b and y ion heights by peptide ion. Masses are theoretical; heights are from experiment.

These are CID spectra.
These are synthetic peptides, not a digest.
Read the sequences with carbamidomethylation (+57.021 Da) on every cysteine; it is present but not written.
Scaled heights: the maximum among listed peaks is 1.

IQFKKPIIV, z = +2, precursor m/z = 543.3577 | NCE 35
#1 (231.170 | 0.130) y2
#2 (242.150 | 0.553) b2
#3 (259.160 | 0.006) b4++
#4 (323.208 | 0.003) b5++
#5 (344.254 | 0.011) y3
#6 (349.252 | 0.004) y6++
#7 (389.218 | 0.117) b3
#8 (422.786 | 0.081) y7++
#9 (428.276 | 0.109) b7++
#10 (441.307 | 0.106) y4
#11 (484.818 | 1.000) b8++
#12 (486.816 | 0.190) y8++
#13 (517.313 | 0.055) b4
#14 (569.402 | 0.128) y5
#15 (645.408 | 0.077) b5
#16 (697.497 | 0.192) y6
#17 (742.461 | 0.016) b6
#18 (844.565 | 0.879) y7
#19 (855.545 | 0.256) b7
#20 (968.629 | 0.033) b8
#21 (972.624 | 0.007) y8

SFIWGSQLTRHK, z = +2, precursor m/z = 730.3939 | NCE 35
#1 (235.108 | 0.211) b2
#2 (284.172 | 0.077) y2
#3 (348.192 | 0.187) b3
#4 (391.735 | 0.004) y6++
#5 (435.251 | 0.041) y7++
#6 (440.273 | 0.180) y3
#7 (463.762 | 0.058) y8++
#8 (534.271 | 0.169) b4
#9 (541.320 | 0.335) y4
#10 (556.802 | 0.633) y9++
#11 (588.812 | 0.072) b10++
#12 (591.293 | 0.109) b5
#13 (613.344 | 0.502) y10++
#14 (654.405 | 0.280) y5
#15 (657.341 | 0.357) b11++
#16 (678.325 | 0.086) b6
#17 (686.878 | 0.184) y11++
#18 (782.463 | 0.199) y6
#19 (806.383 | 0.059) b7
#20 (869.495 | 0.258) y7
#21 (919.467 | 0.083) b8
#22 (926.517 | 1.000) y8
#23 (1020.515 | 0.048) b9
#24 (1112.596 | 0.532) y9
#25 (1176.616 | 0.628) b10
#26 (1225.680 | 0.068) y10
#27 (1313.675 | 0.239) b11
#28 (1372.748 | 0.010) y11

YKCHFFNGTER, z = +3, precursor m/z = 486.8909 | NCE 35
#1 (175.119 | 0.100) y1
#2 (203.108 | 0.011) y3++
#3 (288.640 | 0.035) y5++
#4 (292.166 | 0.106) b2
#5 (295.131 | 0.106) b4++
#6 (304.162 | 0.044) y2
#7 (362.175 | 0.027) y6++
#8 (368.665 | 0.331) b5++
#9 (405.209 | 0.065) y3
#10 (435.709 | 0.108) y7++
#11 (442.200 | 0.801) b6++
#12 (452.196 | 0.054) b3
#13 (462.231 | 0.614) y4
#14 (499.221 | 0.189) b7++
#15 (504.238 | 0.101) y8++
#16 (527.732 | 0.038) b8++
#17 (576.274 | 1.000) y5
#18 (578.256 | 0.047) b9++
#19 (584.254 | 0.800) y9++
#20 (589.255 | 0.260) b4
#21 (642.777 | 0.071) b10++
#22 (648.301 | 0.406) y10++
#23 (723.342 | 0.399) y6
#24 (736.324 | 0.073) b5
#25 (870.410 | 0.129) y7
#26 (883.392 | 0.038) b6
#27 (997.435 | 0.003) b7
#28 (1007.469 | 0.013) y8
#29 (1167.500 | 0.001) y9

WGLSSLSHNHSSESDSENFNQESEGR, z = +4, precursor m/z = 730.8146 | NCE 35
#1 (232.140 | 0.087) y2
#2 (244.108 | 0.033) b2
#3 (289.132 | 0.006) y5++
#4 (353.162 | 0.026) y6++
#5 (357.192 | 0.068) b3
#6 (361.183 | 0.078) y3
#7 (402.860 | 0.006) b11+++
#8 (410.183 | 0.112) y7++
#9 (444.224 | 0.009) b4
#10 (448.215 | 0.435) y4
#11 (483.717 | 0.118) y8++
#12 (491.741 | 0.005) b9++
#13 (531.256 | 0.012) b5
#14 (540.739 | 0.114) y9++
#15 (542.238 | 0.014) b15+++
#16 (560.270 | 0.036) b10++
#17 (571.248 | 0.020) b16+++
#18 (577.258 | 0.417) y5
#19 (603.786 | 0.028) b11++
#20 (605.260 | 0.029) y10++
#21 (646.928 | 0.079) y17+++
#22 (647.302 | 0.079) b12++
#23 (648.776 | 0.018) y11++
#24 (652.277 | 0.346) b18+++
#25 (701.300 | 0.669) b19+++
#26 (705.316 | 0.276) y6
#27 (706.290 | 0.104) y12++
#28 (739.314 | 0.083) b20+++
#29 (749.806 | 0.003) y13++
#30 (755.339 | 0.021) b14++
#31 (812.853 | 0.114) b15++
#32 (819.359 | 0.763) y7
#33 (826.345 | 0.026) y22+++
#34 (855.355 | 0.041) y23+++
#35 (856.369 | 0.109) b16++
#36 (857.843 | 0.023) y15++
#37 (868.431 | 0.014) b8
#38 (893.050 | 0.019) y24+++
#39 (897.039 | 0.104) b24+++
#40 (912.057 | 0.031) y25+++
#41 (916.046 | 0.015) b25+++
#42 (920.890 | 0.455) b17++
#43 (966.428 | 0.061) y8
#44 (969.888 | 0.105) y17++
#45 (977.912 | 1.000) b18++
#46 (982.474 | 0.002) b9
#47 (1026.910 | 0.009) y18++
#48 (1051.446 | 0.432) b19++
#49 (1080.470 | 0.023) y9
#50 (1095.439 | 0.003) y19++
#51 (1108.467 | 0.176) b20++
#52 (1119.533 | 0.004) b10
#53 (1237.018 | 0.013) b22++
#54 (1280.534 | 0.004) b23++
#55 (1282.529 | 0.001) y23++
#56 (1293.597 | 0.001) b12
#57 (1296.545 | 0.001) y11

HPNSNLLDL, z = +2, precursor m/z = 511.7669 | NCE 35
#1 (235.119 | 0.353) b2
#2 (247.129 | 0.586) y2
#3 (275.622 | 0.007) b5++
#4 (332.164 | 0.042) b6++
#5 (349.162 | 0.005) b3
#6 (360.213 | 0.111) y3
#7 (388.706 | 0.178) b7++
#8 (436.194 | 0.042) b4
#9 (446.220 | 0.585) b8++
#10 (473.297 | 0.044) y4
#11 (550.237 | 0.066) b5
#12 (587.340 | 0.005) y5
#13 (663.321 | 0.446) b6
#14 (674.372 | 0.004) y6
#15 (776.405 | 1.000) b7
#16 (788.415 | 0.022) y7
#17 (891.432 | 0.467) b8

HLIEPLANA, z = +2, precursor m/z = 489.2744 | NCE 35
#1 (204.098 | 0.200) y2
#2 (247.142 | 0.025) b4++
#3 (251.150 | 0.041) b2
#4 (275.135 | 0.110) y3
#5 (295.668 | 0.011) b5++
#6 (352.211 | 0.136) b6++
#7 (364.234 | 0.037) b3
#8 (387.729 | 0.735) b7++
#9 (388.219 | 0.735) y4
#10 (444.751 | 1.000) b8++
#11 (485.272 | 0.001) y5
#12 (493.277 | 0.062) b4
#13 (590.330 | 0.035) b5
#14 (614.314 | 0.018) y6
#15 (703.414 | 0.548) b6
#16 (727.398 | 0.004) y7
#17 (774.451 | 0.615) b7
#18 (888.494 | 0.035) b8

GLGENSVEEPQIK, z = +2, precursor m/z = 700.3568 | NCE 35
#1 (228.134 | 0.012) b3
#2 (260.197 | 0.033) y2
#3 (357.177 | 0.062) b4
#4 (372.200 | 0.004) y6++
#5 (388.255 | 0.023) y3
#6 (421.735 | 0.002) y7++
#7 (465.251 | 0.002) y8++
#8 (471.220 | 0.055) b5
#9 (485.308 | 0.963) y4
#10 (522.272 | 0.033) y9++
#11 (558.252 | 0.039) b6
#12 (586.793 | 0.013) y10++
#13 (614.351 | 0.387) y5
#14 (615.304 | 0.222) y11++
#15 (657.320 | 0.134) b7
#16 (671.846 | 0.023) y12++
#17 (743.393 | 1.000) y6
#18 (786.363 | 0.082) b8
#19 (842.462 | 0.321) y7
#20 (915.405 | 0.311) b9
#21 (929.494 | 0.326) y8
#22 (1012.458 | 0.008) b10
#23 (1043.537 | 0.300) y9
#24 (1140.517 | 0.033) b11
#25 (1172.579 | 0.016) y10
#26 (1229.601 | 0.074) y11
#27 (1253.601 | 0.123) b12

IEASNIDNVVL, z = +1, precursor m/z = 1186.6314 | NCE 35
#1 (401.203 | 0.001) b4
#2 (444.282 | 0.002) y4
#3 (515.246 | 0.032) b5
#4 (559.309 | 0.002) y5
#5 (628.330 | 0.055) b6
#6 (672.393 | 0.011) y6
#7 (743.357 | 0.068) b7
#8 (786.436 | 0.008) y7
#9 (857.400 | 0.058) b8
#10 (873.468 | 0.012) y8
#11 (944.505 | 0.029) y9
#12 (956.468 | 1.000) b9
#13 (1055.537 | 0.808) b10
#14 (1073.547 | 0.004) y10

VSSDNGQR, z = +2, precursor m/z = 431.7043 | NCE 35
#1 (175.119 | 0.177) y1
#2 (187.108 | 0.298) b2
#3 (274.140 | 0.029) b3
#4 (295.138 | 0.010) y5++
#5 (303.178 | 0.123) y2
#6 (338.654 | 0.154) y6++
#7 (360.199 | 0.151) y3
#8 (382.170 | 0.189) y7++
#9 (389.167 | 0.120) b4
#10 (474.242 | 0.189) y4
#11 (503.210 | 0.064) b5
#12 (560.231 | 0.042) b6
#13 (589.269 | 0.103) y5
#14 (676.301 | 1.000) y6
#15 (688.290 | 0.054) b7
#16 (763.333 | 0.314) y7

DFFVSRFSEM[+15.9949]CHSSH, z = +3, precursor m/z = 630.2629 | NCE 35
#1 (234.104 | 0.005) y4++
#2 (243.109 | 0.011) y2
#3 (263.103 | 0.087) b2
#4 (314.119 | 0.007) y5++
#5 (330.141 | 0.020) y3
#6 (387.637 | 0.025) y6++
#7 (410.171 | 0.080) b3
#8 (450.224 | 0.010) b7++
#9 (452.158 | 0.009) y7++
#10 (467.200 | 0.025) y4
#11 (495.674 | 0.017) y8++
#12 (509.239 | 0.026) b4
#13 (558.261 | 0.026) b9++
#14 (569.208 | 0.039) y9++
#15 (596.271 | 0.038) b5
#16 (627.230 | 0.001) y5
#17 (647.259 | 0.039) y10++
#18 (690.775 | 0.229) y11++
#19 (711.794 | 0.017) b11++
#20 (740.309 | 0.583) y12++
#21 (752.373 | 0.030) b6
#22 (774.266 | 0.050) y6
#23 (780.324 | 0.032) b12++
#24 (813.843 | 1.000) y13++
#25 (867.356 | 0.086) b14++
#26 (887.377 | 0.014) y14++
#27 (899.441 | 0.013) b7
#28 (903.308 | 0.026) y7
#29 (986.473 | 0.011) b8
#30 (990.340 | 0.013) y8
#31 (1115.516 | 0.014) b9
#32 (1137.409 | 0.005) y9
#33 (1262.551 | 0.003) b10
#34 (1293.510 | 0.001) y10
#35 (1380.542 | 0.001) y11
#36 (1422.582 | 0.002) b11
#37 (1559.641 | 0.001) b12

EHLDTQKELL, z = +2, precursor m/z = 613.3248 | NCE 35
#1 (245.186 | 0.114) y2
#2 (267.109 | 0.188) b2
#3 (315.695 | 0.001) y5++
#4 (366.219 | 0.002) y6++
#5 (374.229 | 0.021) y3
#6 (380.193 | 0.153) b3
#7 (423.732 | 0.001) y7++
#8 (426.714 | 0.037) b7++
#9 (480.274 | 0.002) y8++
#10 (491.235 | 0.225) b8++
#11 (495.220 | 0.085) b4
#12 (502.324 | 0.111) y4
#13 (547.777 | 1.000) b9++
#14 (548.803 | 0.383) y9++
#15 (596.267 | 0.347) b5
#16 (630.382 | 0.044) y5
#17 (724.326 | 0.164) b6
#18 (731.430 | 0.151) y6
#19 (846.457 | 0.273) y7
#20 (852.421 | 0.073) b7
#21 (959.541 | 0.353) y8
#22 (981.464 | 0.082) b8
#23 (1094.548 | 0.028) b9
#24 (1096.600 | 0.001) y9

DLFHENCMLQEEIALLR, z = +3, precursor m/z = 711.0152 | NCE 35
#1 (201.147 | 0.005) y3++
#2 (229.118 | 0.031) b2
#3 (288.203 | 0.199) y2
#4 (293.208 | 0.009) y5++
#5 (376.187 | 0.090) b3
#6 (378.669 | 0.020) b6++
#7 (401.287 | 0.606) y3
#8 (422.250 | 0.094) y7++
#9 (458.685 | 0.071) b7++
#10 (472.324 | 0.758) y4
#11 (486.280 | 0.210) y8++
#12 (513.246 | 0.036) b4
#13 (524.205 | 0.175) b8++
#14 (542.822 | 0.135) y9++
#15 (580.747 | 0.565) b9++
#16 (585.408 | 0.609) y5
#17 (608.342 | 0.112) y10++
#18 (642.288 | 0.093) b5
#19 (644.776 | 0.557) b10++
#20 (688.357 | 0.503) y11++
#21 (745.379 | 0.056) y12++
#22 (756.331 | 0.161) b6
#23 (773.819 | 0.510) b12++
#24 (809.900 | 0.064) y13++
#25 (830.361 | 0.642) b13++
#26 (843.493 | 0.731) y7
#27 (865.879 | 1.000) b14++
#28 (878.429 | 0.197) y14++
#29 (916.362 | 0.116) b7
#30 (922.421 | 0.912) b15++
#31 (951.964 | 0.096) y15++
#32 (971.552 | 0.346) y8
#33 (978.963 | 0.567) b16++
#34 (1008.506 | 0.071) y16++
#35 (1047.402 | 0.259) b8
#36 (1084.636 | 0.106) y9
#37 (1160.486 | 0.299) b9
#38 (1215.677 | 0.034) y10
#39 (1288.545 | 0.068) b10

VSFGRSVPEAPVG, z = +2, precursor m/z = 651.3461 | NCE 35
#1 (187.108 | 0.001) b2
#2 (272.160 | 0.271) y3
#3 (334.176 | 0.001) b3
#4 (343.198 | 0.059) y4
#5 (367.203 | 0.001) b7++
#6 (391.198 | 0.001) b4
#7 (415.730 | 0.001) b8++
#8 (456.251 | 0.001) y9++
#9 (472.240 | 0.007) y5
#10 (480.251 | 0.003) b9++
#11 (484.762 | 0.001) y10++
#12 (515.769 | 0.047) b10++
#13 (547.299 | 0.015) b5
#14 (558.296 | 0.074) y11++
#15 (564.296 | 0.234) b11++
#16 (569.293 | 0.857) y6
#17 (601.812 | 0.013) y12++
#18 (613.830 | 0.414) b12++
#19 (634.331 | 0.017) b6
#20 (668.361 | 0.013) y7
#21 (733.399 | 1.000) b7
#22 (755.393 | 0.007) y8
#23 (830.452 | 0.018) b8
#24 (911.495 | 0.004) y9
#25 (959.495 | 0.109) b9
#26 (968.516 | 0.014) y10
#27 (1030.532 | 0.679) b10
#28 (1115.584 | 0.009) y11
#29 (1127.584 | 0.002) b11
#30 (1202.616 | 0.001) y12

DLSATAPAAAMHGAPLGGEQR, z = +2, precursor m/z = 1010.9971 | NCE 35
#1 (303.178 | 0.015) y2
#2 (316.150 | 0.011) b3
#3 (387.187 | 0.023) b4
#4 (432.220 | 0.011) y3
#5 (488.235 | 0.016) b5
#6 (489.242 | 0.026) y4
#7 (546.263 | 0.082) y5
#8 (559.272 | 0.052) b6
#9 (569.271 | 0.006) b12++
#10 (597.782 | 0.008) b13++
#11 (612.301 | 0.006) y12++
#12 (633.301 | 0.013) b14++
#13 (647.820 | 0.023) y13++
#14 (656.325 | 0.008) b7
#15 (659.347 | 0.018) y6
#16 (683.338 | 0.028) y14++
#17 (727.362 | 0.017) b8
#18 (731.865 | 0.609) y15++
#19 (738.369 | 0.014) b16++
#20 (756.400 | 0.683) y7
#21 (766.880 | 0.010) b17++
#22 (767.383 | 0.240) y16++
#23 (798.399 | 0.026) b9
#24 (817.907 | 0.060) y17++
#25 (827.437 | 0.129) y8
#26 (853.426 | 0.175) y18++
#27 (869.436 | 0.056) b10
#28 (884.458 | 0.606) y9
#29 (896.942 | 0.171) y19++
#30 (953.484 | 0.593) y20++
#31 (1000.477 | 0.013) b11
#32 (1021.517 | 0.411) y10
#33 (1137.536 | 0.239) b12
#34 (1152.558 | 0.283) y11
#35 (1194.557 | 0.076) b13
#36 (1223.595 | 0.267) y12
#37 (1265.594 | 0.446) b14
#38 (1294.632 | 0.184) y13
#39 (1362.647 | 0.009) b15
#40 (1365.669 | 0.054) y14
#41 (1462.722 | 1.000) y15
#42 (1475.731 | 0.041) b16
#43 (1532.753 | 0.019) b17
#44 (1533.759 | 0.113) y16
#45 (1589.774 | 0.017) b18
#46 (1634.807 | 0.032) y17
#47 (1705.844 | 0.006) y18
#48 (1718.817 | 0.068) b19
#49 (1846.875 | 0.016) b20